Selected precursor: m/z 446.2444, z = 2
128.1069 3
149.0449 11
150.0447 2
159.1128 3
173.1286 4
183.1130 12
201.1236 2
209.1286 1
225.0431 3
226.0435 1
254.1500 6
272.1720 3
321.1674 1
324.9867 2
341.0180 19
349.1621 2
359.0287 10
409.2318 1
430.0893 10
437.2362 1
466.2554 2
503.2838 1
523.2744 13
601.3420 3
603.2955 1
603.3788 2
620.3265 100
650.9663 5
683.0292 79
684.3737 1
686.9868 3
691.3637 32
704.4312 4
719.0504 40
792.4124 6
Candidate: VTAPGGHPR - confident
Mods: none
Elemental formula: C38H62N14O11
Theoretical neutral mass: 890.4722 Da
Precursor error: +2.2 ppm
Intensity explained: 22%
Bonds covered: 6 of 8
Protein: Protein PRRC2A (PRRC2A, P48634)
Precursor neutral mass: 890.474 Da
Order not shown by the fragments: A3-P4, P8-R9
Assigned peaks: 272.17 -> y2, 409.23 -> y3, 466.26 -> y4, 523.27 -> y5, 691.36 -> y7, 792.41 -> y8, 201.12 -> b2, 603.30 -> y6-NH3, 183.11 -> b2-H2O, 254.15 -> b3-H2O, 173.13 -> a2, 437.24 -> p-H2O(2+), 349.16 -> int PGGH

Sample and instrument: In terms of species, the sample is from Homo sapiens. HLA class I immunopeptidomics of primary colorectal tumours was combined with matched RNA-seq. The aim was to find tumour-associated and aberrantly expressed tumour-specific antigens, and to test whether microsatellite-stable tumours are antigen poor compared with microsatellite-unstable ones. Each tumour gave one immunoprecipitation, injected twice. Recorded for this sample: material: primary tumor tissue (colon); clinical group: gastrointestinal stromal tumor; extract: HLA class I peptides (W6/32 immunoprecipitation). No protease was used to prepare these peptides. Analysis was carried out on Orbitrap Ascend.